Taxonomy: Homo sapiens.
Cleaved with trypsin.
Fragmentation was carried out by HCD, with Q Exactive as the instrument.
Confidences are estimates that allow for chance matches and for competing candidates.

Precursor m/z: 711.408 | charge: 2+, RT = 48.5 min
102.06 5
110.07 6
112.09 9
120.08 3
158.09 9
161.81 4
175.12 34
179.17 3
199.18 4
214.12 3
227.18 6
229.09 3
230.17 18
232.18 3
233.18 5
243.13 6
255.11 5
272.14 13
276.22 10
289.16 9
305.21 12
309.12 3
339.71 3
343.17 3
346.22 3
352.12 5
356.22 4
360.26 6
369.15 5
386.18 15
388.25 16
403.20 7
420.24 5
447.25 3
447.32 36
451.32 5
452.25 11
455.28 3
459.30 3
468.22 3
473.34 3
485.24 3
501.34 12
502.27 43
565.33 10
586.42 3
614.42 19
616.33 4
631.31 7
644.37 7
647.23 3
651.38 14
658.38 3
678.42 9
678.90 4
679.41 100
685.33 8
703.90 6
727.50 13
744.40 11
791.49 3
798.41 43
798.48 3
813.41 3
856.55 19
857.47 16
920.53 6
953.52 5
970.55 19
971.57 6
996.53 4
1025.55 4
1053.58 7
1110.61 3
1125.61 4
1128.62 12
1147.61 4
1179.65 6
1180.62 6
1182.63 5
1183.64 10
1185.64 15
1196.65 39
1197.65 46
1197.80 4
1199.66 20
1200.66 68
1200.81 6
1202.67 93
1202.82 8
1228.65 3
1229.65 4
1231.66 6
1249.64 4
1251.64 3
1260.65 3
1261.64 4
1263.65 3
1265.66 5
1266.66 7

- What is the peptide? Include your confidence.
  (tmtpro)-M(ox)ILLEVNNR (confidence 99%)

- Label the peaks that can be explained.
  175.12 -> y1 | 289.16 -> y2 | 403.20 -> y3 | 502.27 -> y4 | 631.31 -> y5 | 744.40 -> y6 | 452.25 -> b1 | 565.33 -> b2 | 678.42 -> b3 | 158.09 -> y1-NH3 | 272.14 -> y2-NH3 | 386.18 -> y3-NH3 | 485.24 -> y4-NH3 | 420.24 -> y7-H2O^2 | 501.34 -> b2-CH4SO | 614.42 -> b3-CH4SO | 727.50 -> b4-CH4SO | 856.55 -> b5-CH4SO | 679.41 -> precursor-CH4SO^2 | 356.22 -> int LLE | 455.28 -> int LLEV | 102.06 -> imm. E | 112.09 -> imm. R-NH3 | 305.21 -> intact tag

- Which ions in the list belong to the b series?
  b1, b2 and b3.

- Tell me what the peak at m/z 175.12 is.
  m/z 175.12 is labelled y1, which refers to the last residue (R), charge 1+.